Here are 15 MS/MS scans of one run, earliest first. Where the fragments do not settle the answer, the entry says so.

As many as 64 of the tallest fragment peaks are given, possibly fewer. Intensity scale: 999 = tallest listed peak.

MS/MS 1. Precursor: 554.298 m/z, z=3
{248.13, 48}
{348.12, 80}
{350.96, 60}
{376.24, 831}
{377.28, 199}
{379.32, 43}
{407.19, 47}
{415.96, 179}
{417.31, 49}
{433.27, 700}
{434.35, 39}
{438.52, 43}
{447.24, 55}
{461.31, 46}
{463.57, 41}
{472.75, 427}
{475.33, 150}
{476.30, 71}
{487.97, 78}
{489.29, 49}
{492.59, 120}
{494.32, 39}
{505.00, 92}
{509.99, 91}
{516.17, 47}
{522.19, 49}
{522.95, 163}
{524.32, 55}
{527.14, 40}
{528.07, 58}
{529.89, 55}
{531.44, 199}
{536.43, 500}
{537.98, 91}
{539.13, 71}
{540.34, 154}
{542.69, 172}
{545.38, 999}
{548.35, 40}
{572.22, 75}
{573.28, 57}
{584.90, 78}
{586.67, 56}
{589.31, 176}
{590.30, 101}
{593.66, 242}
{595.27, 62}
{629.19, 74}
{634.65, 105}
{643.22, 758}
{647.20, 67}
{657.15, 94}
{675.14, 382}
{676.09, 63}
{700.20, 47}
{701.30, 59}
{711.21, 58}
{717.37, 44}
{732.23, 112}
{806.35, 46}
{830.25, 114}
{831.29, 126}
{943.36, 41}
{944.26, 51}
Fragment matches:
y3 +HYR: 475.33
y7++: 472.75
y9++ +LQ: 593.66
y10++ +V: 643.22
b3 +[TMT6plex]-M[Oxidation]VL: 589.31
b4 +Q: 717.37
Sequences that fit:
1. [TMT6plex]-M[Oxidation]VLQPSERHYR (95%)

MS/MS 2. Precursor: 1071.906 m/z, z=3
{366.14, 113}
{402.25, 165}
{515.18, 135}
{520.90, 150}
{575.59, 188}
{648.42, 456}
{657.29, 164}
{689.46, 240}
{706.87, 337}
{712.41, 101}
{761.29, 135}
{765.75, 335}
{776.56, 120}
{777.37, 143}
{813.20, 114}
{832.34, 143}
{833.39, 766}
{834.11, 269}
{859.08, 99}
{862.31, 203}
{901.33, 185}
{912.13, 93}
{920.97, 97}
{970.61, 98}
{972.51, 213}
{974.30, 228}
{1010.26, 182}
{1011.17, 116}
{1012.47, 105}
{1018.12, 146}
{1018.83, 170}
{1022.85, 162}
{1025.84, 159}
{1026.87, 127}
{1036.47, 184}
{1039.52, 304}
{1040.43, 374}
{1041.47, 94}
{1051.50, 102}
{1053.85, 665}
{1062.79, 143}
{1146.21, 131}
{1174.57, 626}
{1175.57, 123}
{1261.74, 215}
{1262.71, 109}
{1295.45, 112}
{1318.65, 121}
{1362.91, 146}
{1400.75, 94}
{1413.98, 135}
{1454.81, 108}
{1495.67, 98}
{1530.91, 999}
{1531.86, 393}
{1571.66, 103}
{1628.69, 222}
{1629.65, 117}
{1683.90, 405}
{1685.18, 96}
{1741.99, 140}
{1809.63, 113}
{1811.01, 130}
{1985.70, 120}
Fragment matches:
y3 +QAK[TMT6plex]: 575.59
y5 +SV: 761.29
y6 +T: 862.31
y9 +PQS: 1174.57
y10 +S: 1261.74
y11 +T: 1362.91
y13 +PA: 1530.91
y13++: 765.75
y16++ +GTL: 901.33
b5: 712.41
b8 +TQV: 1040.43
b12++: 706.87
b15 +GTL: 1683.90
b15-H2O++: 833.39
b8 13C: 1041.47
y9 13C: 1175.57
y10 13C: 1262.71
y13 13C: 1531.86
Sequences that fit:
1. [TMT6plex]-QEGPATQVDSAVGTLPATSPQSTSVQAK[TMT6plex] (90%)

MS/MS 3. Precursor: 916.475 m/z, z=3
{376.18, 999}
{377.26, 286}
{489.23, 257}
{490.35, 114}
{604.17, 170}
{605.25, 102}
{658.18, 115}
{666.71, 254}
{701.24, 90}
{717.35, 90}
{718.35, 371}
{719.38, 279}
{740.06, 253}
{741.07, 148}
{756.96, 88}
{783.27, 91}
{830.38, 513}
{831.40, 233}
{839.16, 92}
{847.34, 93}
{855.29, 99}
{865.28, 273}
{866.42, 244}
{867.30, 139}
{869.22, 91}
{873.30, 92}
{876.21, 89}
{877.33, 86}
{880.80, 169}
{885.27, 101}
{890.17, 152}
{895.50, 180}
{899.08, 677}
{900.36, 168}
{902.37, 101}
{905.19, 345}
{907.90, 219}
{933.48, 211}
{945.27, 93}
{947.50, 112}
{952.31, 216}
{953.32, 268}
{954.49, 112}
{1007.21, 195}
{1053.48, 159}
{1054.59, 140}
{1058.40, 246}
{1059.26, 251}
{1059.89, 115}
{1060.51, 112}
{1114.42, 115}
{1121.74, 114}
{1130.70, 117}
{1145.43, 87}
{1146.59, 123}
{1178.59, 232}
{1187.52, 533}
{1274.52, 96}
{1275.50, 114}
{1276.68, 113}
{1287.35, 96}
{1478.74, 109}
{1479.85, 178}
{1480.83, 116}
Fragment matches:
y1 +K[TMT6plex]: 376.18
y2 +I: 489.23
y4 +ND: 718.35
y5 +F: 865.28
y6 +S: 952.31
y7 +T: 1053.48
y14++: 902.37
b5: 717.35
b6 +I: 830.38
b8 +DL: 1058.40
b9 +S: 1145.43
b10 +E: 1274.52
b11++ +G: 666.71
b12 +F: 1478.74
b12++: 740.06
b13++ +S: 783.27
y4-NH3: 701.24
y5-H2O: 847.34
b4 or y3: 604.17
y1 13C: 377.26
y2 13C: 490.35
b6 13C: 831.40
Sequences that fit:
1. [TMT6plex]-SEGTLIDLSEGFSETSFNDIK[TMT6plex] (99%)

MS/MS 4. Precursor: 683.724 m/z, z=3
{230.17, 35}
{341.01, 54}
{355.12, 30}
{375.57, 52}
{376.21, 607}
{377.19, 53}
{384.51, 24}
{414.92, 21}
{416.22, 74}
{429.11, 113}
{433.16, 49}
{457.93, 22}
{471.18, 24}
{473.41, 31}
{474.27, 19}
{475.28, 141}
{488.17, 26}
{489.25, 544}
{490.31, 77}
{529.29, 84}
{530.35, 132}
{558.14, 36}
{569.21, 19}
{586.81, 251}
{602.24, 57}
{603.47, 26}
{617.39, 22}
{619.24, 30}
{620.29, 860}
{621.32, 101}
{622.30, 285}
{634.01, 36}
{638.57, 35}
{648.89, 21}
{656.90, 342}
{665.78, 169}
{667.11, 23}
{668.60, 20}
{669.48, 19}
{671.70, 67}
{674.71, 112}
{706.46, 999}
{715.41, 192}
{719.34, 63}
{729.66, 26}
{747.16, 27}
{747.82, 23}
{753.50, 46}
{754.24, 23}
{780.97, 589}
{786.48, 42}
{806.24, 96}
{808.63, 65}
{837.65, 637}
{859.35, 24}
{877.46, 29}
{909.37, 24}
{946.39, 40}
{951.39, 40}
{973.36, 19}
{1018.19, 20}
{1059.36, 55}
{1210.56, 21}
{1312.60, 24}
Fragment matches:
y1 +K[TMT6plex]: 376.21
y2 +I: 489.25
y3 +M: 620.29
y4 +V: 719.34
y5 +S: 806.24
y6 +A: 877.46
b6: 946.39
b7 +I: 1059.36
b7++: 530.35
b8++ +L: 586.81
b9++ +A: 622.30
b10++ +S: 665.78
b11++ +V: 715.41
b12++ +M: 780.97
b13++ +I: 837.65
y3-H2O: 602.24
y6-H2O: 859.35
b10-H2O: 1312.60
b10-H2O++: 656.90
b11-H2O++: 706.46
y1 13C: 377.19
y2 13C: 490.31
y3 13C: 621.32
Sequences that fit:
1. [TMT6plex]-ELTDEEILASVMIK[TMT6plex] (99%)

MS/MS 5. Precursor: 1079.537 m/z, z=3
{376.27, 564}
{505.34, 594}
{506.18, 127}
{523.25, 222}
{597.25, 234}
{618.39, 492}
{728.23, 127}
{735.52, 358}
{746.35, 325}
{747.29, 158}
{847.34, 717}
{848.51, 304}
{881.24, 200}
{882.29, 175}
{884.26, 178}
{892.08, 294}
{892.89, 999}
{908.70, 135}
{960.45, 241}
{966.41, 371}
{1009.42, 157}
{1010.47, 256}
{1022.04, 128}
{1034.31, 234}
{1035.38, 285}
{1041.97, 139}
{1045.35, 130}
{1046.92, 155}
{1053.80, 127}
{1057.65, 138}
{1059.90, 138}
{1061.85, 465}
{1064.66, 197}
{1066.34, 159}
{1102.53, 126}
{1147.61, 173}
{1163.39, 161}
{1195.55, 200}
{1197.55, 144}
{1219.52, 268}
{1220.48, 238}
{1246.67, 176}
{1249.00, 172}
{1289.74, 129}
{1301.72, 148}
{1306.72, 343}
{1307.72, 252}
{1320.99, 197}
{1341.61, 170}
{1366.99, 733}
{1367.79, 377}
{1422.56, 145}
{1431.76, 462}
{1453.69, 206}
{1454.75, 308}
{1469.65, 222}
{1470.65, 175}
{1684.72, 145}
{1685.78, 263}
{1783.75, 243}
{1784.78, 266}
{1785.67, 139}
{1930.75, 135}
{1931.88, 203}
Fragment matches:
y1 +K[TMT6plex]: 376.27
y2 +E: 505.34
y3 +L: 618.39
y4 +Q: 746.35
y5 +T: 847.34
y6 +I: 960.45
y9 +GSD: 1219.52
y10 +S: 1306.72
y11 +F: 1453.69
b5: 881.24
b6 +E: 1010.47
b10: 1469.65
b10++: 735.52
b12 +SQ: 1684.72
b13 +V: 1783.75
b13++: 892.89
b14 +F: 1930.75
b14++: 966.41
b15++ +S: 1009.42
b19++: 1195.55
b22++ +TQL: 1366.99
y7-H2O: 1057.65
y4 13C: 747.29
y5 13C: 848.51
y9 13C: 1220.48
y10 13C: 1307.72
b10 13C: 1470.65
b13 13C: 1784.78
Sequences that fit:
1. [TMT6plex]-FEDFLEDSQESQVFSGSDITQLEK[TMT6plex] (99%)

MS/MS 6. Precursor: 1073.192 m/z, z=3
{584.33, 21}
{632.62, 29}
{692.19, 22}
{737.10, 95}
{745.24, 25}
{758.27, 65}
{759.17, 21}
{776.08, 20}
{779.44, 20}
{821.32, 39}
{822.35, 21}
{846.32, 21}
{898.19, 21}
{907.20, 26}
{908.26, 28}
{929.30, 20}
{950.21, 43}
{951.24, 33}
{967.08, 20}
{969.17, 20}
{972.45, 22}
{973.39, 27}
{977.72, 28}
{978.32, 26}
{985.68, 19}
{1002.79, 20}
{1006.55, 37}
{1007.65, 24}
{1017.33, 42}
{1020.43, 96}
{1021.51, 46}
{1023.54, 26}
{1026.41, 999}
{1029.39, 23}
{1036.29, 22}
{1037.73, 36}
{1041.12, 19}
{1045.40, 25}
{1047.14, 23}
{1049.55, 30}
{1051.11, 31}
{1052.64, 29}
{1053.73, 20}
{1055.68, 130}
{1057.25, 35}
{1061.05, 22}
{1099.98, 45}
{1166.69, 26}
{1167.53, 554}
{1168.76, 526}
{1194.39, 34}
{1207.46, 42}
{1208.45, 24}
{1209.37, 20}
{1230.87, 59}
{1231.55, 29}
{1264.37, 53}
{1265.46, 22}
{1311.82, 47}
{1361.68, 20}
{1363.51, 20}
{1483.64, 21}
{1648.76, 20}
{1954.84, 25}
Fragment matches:
y5: 692.19
y6 +E: 821.32
y7 +E: 950.21
y9 +QE: 1207.46
y17++: 1026.41
b5: 758.27
b7 +FD: 1020.43
b8 +F: 1167.53
b9 +P: 1264.37
b10 +P: 1361.68
b5 13C: 759.17
y6 13C: 822.35
y7 13C: 951.24
b7 13C: 1021.51
y9 13C: 1208.45
b9 13C: 1265.46
Sequences that fit:
1. [TMT6plex]-TLNTVFDFPPPPLDQVQEEEC[Carbamidomethyl]EVER (90%)

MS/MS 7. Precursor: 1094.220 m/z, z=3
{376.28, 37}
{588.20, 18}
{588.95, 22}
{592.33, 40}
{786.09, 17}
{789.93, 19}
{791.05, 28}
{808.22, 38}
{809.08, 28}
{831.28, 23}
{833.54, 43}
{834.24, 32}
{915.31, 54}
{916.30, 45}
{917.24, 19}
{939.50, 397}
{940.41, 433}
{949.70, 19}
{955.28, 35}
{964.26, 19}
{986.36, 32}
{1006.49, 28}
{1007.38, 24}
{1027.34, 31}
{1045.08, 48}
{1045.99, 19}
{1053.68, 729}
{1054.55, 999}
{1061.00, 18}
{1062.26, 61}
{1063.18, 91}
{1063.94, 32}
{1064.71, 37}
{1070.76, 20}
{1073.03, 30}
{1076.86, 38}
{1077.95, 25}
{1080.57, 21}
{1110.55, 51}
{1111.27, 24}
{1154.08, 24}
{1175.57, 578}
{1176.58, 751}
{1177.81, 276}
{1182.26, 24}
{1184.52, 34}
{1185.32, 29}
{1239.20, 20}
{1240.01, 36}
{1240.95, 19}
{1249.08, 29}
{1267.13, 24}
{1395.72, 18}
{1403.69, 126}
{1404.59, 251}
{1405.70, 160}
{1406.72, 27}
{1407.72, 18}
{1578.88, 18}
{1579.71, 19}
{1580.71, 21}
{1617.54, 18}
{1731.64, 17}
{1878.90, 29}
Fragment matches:
y1 +K[TMT6plex]: 376.28
y3 +SE: 592.33
y5 +SE: 808.22
y6 +F: 955.28
y9 +SAA: 1184.52
y13: 1578.88
y14++ +S: 833.54
y16++ +PD: 939.50
y18++ +PM: 1053.68
b6: 915.31
b7 +F: 1062.26
b8 +I: 1175.57
b10 +PM: 1403.69
y8-NH3: 1080.57
y21-H2O++: 1239.20
y9 13C: 1185.32
y13 13C: 1579.71
Sequences that fit:
1. [TMT6plex]-ELENAEFIPMPDSPSPLSAAFSESEK[TMT6plex] (90%)

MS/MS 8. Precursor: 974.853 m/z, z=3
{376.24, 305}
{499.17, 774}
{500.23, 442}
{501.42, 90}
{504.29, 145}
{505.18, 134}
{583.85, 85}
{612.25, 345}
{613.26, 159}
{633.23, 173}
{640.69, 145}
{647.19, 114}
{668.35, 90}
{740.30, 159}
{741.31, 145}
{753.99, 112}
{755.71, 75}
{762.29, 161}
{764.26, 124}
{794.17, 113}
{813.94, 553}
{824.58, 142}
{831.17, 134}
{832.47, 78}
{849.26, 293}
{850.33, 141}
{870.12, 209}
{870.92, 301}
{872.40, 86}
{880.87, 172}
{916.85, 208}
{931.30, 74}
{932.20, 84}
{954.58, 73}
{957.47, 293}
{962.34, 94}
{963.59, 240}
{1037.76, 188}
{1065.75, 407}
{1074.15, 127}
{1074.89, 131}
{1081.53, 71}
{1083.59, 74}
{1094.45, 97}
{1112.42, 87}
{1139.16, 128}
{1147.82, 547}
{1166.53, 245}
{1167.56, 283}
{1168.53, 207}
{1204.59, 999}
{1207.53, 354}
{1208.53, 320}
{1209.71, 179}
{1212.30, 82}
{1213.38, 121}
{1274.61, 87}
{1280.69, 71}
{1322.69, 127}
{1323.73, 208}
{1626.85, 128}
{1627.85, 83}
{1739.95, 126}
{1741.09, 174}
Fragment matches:
y1 +K[TMT6plex]: 376.24
y2 +Q: 504.29
y3 +E: 633.23
y4 +E: 762.29
y5 +S: 849.26
y6 +L: 962.34
b6: 931.30
b7 +Y: 1094.45
b8 +I: 1207.53
b9 +D: 1322.69
b12++ +PDL: 824.58
b13++ +L: 880.87
b14++ +A: 916.85
b16++ +EL: 1037.76
b17++ +S: 1081.53
y5-NH3: 832.47
y5 13C: 850.33
b8 13C: 1208.53
Sequences that fit:
1. [TMT6plex]-QILSEMYIDPDLLAELSEEQK[TMT6plex] (90%)

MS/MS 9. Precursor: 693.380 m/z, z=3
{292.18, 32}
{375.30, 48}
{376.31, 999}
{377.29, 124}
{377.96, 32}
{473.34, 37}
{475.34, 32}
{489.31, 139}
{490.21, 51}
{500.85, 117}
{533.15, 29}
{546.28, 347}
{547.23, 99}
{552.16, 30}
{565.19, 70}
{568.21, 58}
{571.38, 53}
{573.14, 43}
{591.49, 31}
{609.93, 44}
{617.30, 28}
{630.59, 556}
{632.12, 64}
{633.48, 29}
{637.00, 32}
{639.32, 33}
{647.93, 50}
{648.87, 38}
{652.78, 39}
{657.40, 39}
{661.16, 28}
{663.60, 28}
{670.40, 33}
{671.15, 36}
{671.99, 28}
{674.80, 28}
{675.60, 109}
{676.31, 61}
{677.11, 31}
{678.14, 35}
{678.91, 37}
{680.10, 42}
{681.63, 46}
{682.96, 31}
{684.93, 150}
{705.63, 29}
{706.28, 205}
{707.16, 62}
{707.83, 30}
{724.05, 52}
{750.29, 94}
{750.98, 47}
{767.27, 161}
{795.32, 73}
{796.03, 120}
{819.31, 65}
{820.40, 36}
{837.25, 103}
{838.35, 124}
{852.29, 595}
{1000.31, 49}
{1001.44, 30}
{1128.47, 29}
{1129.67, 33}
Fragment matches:
y1 +K[TMT6plex]: 376.31
y2 +I: 489.31
y3 +G: 546.28
y4 +C[Carbamidomethyl]: 706.28
b5: 837.25
b6 +Y: 1000.31
b6++: 500.85
b7 +Q: 1128.47
b8++ +M: 630.59
b10++ +LC[Carbamidomethyl]: 767.27
b12++ +GI: 852.29
y1 13C: 377.29
y2 13C: 490.21
y3 13C: 547.23
y4 13C: 707.16
b6 13C: 1001.44
Sequences that fit:
1. [TMT6plex]-MSYLLYQMLC[Carbamidomethyl]GIK[TMT6plex] (99%)

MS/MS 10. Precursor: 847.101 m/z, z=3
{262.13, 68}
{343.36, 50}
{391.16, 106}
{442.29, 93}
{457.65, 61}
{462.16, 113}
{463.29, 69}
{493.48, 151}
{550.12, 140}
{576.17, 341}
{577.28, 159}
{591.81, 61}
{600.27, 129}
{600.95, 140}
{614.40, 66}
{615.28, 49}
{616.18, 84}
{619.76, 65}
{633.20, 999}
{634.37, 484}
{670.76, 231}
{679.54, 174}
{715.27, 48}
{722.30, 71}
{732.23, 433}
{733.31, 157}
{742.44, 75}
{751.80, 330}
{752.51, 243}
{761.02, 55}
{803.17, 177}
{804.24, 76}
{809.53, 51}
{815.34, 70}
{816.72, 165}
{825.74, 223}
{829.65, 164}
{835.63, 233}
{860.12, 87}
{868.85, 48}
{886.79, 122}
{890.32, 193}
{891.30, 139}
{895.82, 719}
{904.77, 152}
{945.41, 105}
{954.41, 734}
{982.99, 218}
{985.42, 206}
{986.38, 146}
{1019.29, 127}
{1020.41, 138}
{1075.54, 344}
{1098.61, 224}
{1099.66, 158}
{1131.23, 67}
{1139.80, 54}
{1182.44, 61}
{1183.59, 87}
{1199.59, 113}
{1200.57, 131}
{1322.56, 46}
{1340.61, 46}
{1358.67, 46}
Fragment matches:
y12++: 722.30
y16++: 954.41
b9: 1183.59
b14++: 825.74
b15++ +E: 890.32
y14-H2O++: 815.34
Sequences that fit:
1. [TMT6plex]-GMTLLM[Oxidation]M[Oxidation]GSADALPEEPSAK[TMT6plex] (40%)
2. [TMT6plex]-GM[Oxidation]TLLM[Oxidation]MGSADALPEEPSAK[TMT6plex] (35%)
3. [TMT6plex]-GM[Oxidation]TLLMM[Oxidation]GSADALPEEPSAK[TMT6plex] (15%)
Too few site-determining ions to place the modification firmly.

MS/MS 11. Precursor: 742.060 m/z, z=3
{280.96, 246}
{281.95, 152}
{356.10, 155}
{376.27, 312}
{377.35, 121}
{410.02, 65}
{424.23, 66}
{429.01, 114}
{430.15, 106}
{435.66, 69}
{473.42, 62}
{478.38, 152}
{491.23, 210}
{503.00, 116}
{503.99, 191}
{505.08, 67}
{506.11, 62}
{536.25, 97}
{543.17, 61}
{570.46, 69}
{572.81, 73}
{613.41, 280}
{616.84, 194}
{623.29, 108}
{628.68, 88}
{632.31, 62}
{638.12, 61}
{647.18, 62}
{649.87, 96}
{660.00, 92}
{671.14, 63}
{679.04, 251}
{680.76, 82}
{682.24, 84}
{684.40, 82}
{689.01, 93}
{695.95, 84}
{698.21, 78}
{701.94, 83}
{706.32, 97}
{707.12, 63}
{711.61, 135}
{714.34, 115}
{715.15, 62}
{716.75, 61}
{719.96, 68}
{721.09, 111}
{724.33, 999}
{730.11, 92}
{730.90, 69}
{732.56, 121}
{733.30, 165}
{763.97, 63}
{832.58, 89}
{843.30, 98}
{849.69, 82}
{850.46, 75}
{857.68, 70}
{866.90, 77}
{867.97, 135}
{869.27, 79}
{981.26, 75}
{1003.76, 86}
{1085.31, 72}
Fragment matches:
y1 +K[TMT6plex]: 376.27
y2 +D: 491.23
y3 +F: 638.12
y6 +LDD: 981.26
y8++ +SA: 570.46
b4: 730.11
b5 +L: 843.30
b7 +LE: 1085.31
b7++: 543.17
b10++ +SAL: 679.04
b9-H2O++: 613.41
Sequences that fit:
1. [TMT6plex]-ELEELLESALDDFDK[TMT6plex] (90%)

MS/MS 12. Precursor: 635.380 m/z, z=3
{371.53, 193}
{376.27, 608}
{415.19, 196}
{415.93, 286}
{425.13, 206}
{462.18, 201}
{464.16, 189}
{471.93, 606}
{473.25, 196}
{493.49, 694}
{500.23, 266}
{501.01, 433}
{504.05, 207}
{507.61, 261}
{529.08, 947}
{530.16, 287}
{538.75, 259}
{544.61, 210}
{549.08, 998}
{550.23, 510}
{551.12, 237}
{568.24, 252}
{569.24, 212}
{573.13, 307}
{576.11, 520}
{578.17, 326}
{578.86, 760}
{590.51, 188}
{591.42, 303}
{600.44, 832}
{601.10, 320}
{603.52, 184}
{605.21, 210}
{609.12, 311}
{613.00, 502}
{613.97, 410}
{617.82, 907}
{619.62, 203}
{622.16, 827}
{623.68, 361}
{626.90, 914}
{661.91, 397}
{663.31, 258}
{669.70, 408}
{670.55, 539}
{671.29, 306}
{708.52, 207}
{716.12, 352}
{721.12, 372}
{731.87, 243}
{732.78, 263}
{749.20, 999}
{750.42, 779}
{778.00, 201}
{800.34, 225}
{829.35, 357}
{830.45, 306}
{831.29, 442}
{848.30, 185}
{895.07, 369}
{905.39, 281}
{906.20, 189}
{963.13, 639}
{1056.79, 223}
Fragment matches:
y4: 549.08
y6 +SL: 749.20
y7 +V: 848.30
y7++: 425.13
y8 +G: 905.39
y10++ +LG: 538.75
b5: 829.35
b7++ +LG: 500.23
b9++ +GV: 578.17
b10++ +S: 622.16
b13++ +LNE: 800.34
y8 13C: 906.20
Sequences that fit:
1. [TMT6plex]-LIIFILGGVSLNEMR (99%)

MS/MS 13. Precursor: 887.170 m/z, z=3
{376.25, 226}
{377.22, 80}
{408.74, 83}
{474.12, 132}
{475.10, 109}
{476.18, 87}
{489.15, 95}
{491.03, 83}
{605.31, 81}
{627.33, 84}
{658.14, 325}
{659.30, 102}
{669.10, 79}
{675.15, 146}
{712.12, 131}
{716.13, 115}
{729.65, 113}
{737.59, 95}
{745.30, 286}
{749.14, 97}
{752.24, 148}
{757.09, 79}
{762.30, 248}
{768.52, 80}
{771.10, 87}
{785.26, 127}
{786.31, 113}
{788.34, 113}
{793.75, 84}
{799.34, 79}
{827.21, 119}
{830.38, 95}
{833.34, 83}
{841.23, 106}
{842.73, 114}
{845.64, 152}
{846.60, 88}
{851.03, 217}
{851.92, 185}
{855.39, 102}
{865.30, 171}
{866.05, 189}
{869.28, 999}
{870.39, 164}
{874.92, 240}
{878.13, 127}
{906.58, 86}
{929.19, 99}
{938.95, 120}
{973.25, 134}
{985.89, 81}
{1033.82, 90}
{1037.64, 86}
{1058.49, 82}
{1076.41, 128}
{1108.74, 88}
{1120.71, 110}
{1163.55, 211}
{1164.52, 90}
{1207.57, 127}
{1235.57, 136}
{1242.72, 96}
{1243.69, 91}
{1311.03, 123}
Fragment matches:
y1 +K[TMT6plex]: 376.25
y5: 745.30
y11++: 749.14
y13++ +FS: 866.05
y15++ +TI: 973.25
b8: 1076.41
b9 +S: 1163.55
b6-NH3: 799.34
y4 or b4: 658.14
b8-H2O or y17++: 1058.49
y1 13C: 377.22
b9 13C: 1164.52
Sequences that fit:
1. [TMT6plex]-TTLLGTIFSPVFNFFSPANK[TMT6plex] (90%)

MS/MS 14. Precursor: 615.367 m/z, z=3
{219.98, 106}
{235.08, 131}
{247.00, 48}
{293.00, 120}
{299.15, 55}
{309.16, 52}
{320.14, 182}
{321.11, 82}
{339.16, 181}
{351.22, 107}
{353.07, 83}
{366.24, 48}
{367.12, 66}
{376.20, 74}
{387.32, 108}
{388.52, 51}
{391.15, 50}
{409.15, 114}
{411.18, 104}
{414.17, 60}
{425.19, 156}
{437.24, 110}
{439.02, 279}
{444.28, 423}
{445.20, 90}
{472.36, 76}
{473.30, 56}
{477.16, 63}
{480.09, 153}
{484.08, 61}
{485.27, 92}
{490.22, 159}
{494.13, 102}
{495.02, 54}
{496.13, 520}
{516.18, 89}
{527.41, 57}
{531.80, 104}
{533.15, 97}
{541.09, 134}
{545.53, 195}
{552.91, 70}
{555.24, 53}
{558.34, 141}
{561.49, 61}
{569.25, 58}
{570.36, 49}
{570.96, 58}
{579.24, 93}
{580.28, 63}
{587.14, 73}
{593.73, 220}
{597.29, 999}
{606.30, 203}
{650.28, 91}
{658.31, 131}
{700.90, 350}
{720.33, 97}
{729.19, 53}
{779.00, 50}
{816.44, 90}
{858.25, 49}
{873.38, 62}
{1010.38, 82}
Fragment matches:
y3 +VLR: 387.32
y4 +G: 444.28
y5 +T: 545.53
y6 +L: 658.31
b6: 873.38
b7++ +L: 494.13
b8++ +E: 558.34
b9++ +A: 593.73
b10++ +L: 650.28
b11++ +T: 700.90
b13++ +GV: 779.00
y4 13C: 445.20
Sequences that fit:
1. [TMT6plex]-QVVM[Oxidation]AVLEALTGVLR (90%)

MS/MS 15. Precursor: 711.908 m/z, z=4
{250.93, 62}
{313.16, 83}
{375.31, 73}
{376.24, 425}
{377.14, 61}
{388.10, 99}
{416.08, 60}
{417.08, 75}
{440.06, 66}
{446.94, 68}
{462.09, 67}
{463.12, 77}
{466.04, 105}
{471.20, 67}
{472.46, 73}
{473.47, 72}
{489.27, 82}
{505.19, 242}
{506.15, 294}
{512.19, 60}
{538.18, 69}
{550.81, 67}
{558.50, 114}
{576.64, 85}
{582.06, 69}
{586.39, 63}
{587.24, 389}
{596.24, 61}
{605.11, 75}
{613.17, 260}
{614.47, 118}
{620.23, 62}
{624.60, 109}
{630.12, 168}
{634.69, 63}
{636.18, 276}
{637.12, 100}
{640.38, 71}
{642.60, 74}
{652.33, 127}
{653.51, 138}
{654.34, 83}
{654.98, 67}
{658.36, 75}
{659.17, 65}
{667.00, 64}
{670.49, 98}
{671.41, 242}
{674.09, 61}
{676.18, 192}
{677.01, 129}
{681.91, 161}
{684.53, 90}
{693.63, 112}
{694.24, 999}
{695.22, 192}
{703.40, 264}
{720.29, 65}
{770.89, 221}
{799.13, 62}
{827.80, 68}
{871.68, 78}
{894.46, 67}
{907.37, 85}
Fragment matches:
y1 +K[TMT6plex]: 376.24
y2 +E: 505.19
y3 +M: 636.18
y11++: 653.51
y16++: 894.46
b14++: 770.89
y1 13C: 377.14
y3 13C: 637.12
Sequences that fit:
1. [TMT6plex]-AAAAGM[Oxidation]LLLGLLQAGGSVLGQAMEK[TMT6plex] (90%)

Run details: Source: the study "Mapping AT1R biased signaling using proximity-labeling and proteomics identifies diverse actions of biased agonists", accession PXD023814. organism=Homo sapiens. Digestion protease: trypsin. Which fragmentation method? CID. The fragment scans are low resolution (about ±0.5 m/z).